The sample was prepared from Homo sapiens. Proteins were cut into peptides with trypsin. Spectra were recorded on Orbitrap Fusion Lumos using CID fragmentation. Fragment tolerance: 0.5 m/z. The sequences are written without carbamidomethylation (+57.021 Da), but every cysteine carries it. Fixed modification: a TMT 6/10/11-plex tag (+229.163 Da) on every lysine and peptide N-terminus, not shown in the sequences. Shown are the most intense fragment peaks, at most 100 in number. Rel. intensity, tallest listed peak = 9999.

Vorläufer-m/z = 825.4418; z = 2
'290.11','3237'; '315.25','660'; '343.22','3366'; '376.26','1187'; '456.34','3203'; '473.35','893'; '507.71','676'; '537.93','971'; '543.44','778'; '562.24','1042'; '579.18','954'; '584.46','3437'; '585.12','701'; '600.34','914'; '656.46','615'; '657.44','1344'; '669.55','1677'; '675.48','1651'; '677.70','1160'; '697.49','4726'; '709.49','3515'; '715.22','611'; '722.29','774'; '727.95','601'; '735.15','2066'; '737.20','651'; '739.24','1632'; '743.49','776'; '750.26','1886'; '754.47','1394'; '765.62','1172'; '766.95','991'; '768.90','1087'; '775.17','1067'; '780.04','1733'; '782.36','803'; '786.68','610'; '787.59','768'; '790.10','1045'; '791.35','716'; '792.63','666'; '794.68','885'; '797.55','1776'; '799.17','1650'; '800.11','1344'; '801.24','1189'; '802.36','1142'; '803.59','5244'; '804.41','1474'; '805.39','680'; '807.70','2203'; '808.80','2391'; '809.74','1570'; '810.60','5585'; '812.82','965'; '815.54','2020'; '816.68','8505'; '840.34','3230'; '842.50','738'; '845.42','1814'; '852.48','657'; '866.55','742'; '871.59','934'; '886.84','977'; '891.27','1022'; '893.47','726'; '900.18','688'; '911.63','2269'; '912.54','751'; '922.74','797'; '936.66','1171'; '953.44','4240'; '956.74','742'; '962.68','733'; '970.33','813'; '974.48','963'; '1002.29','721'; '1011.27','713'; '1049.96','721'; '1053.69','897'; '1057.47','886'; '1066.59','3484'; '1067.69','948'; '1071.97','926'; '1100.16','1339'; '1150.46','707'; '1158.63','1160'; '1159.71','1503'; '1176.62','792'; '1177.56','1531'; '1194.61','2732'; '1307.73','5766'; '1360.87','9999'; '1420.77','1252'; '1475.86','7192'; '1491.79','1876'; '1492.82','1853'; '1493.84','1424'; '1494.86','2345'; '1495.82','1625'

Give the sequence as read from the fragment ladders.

For the precursor at m/z 825.4418 in charge state 2+, the neutral mass is 1648.869 Da.

Take water plus a proton (19.018) as the start and read the y series from the C-terminus:
y2 290.11: +271.09 = a gap (could be D + R, in either order)
y 579.18: +289.07 = a gap (could be C(+57.02) + E, in either order)
y 739.24: +160.06 = C(+57.02)
y 840.34: +101.10 = T
y 953.44: +113.10 = L/I
y 1066.59: +113.15 = L/I
y 1194.61: +128.02 = Q
y 1307.73: +113.12 = L/I
Difference between MH+ and the last y ion: 342.15 = L/I with the terminal +229.16

b ladder, read from the N-terminal end, beginning with a proton (1.007):
b1 343.22: +342.21 = L/I with the terminal +229.16
b2 456.34: +113.12 = L/I
b3 584.46: +128.12 = Q
b4 697.49: +113.03 = L/I
b5 810.60: +113.11 = L/I
b6 911.63: +101.03 = T
b8 1158.63: +247.00 = a gap (could be C(+57.02) + S, in either order)
b10 1360.87: +202.24 = a gap (could be A + M, or D + S, or T + T, in either order)
b11 1475.86: +114.99 = D
Gap between the last b ion and the whole peptide (MH+, less water): 156.01 = R

b 1158.63 plus y 579.18 differs from the neutral mass plus two protons by 86.93 = S

The steps fix LLQLLTCS[202.24]DR, where a mass stands for residues that they leave open. L stands for leucine or isoleucine, which have the same mass.

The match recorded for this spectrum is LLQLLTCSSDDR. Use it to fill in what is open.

SD accounts for the 202.24 gap (calc. 202.059).
Calculated mass 1648.866 Da; observed 1648.869 Da.

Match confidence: very high, 99%
Peak annotations: y2 (290.11); y5 (579.18); y6 (739.24); y7 (840.34); y8 (953.44); y9 (1066.59); y10 (1194.61); y11 (1307.73); b1 (343.22); b2 (456.34); b3 (584.46); b4 (697.49); b5 (810.60); b6 (911.63); b8 (1158.63); b10 (1360.87); b11 (1475.86); y5-NH3 (562.24); y6-NH3 (722.29); y10-H2O (1176.62); y10-NH3 (1177.56); b5-H2O (792.63); b7-H2O (1053.69); a1 (315.25); a4 (669.55); parent-H2O++ (816.68); b6 M+1 (912.54); y9 M+1 (1067.69)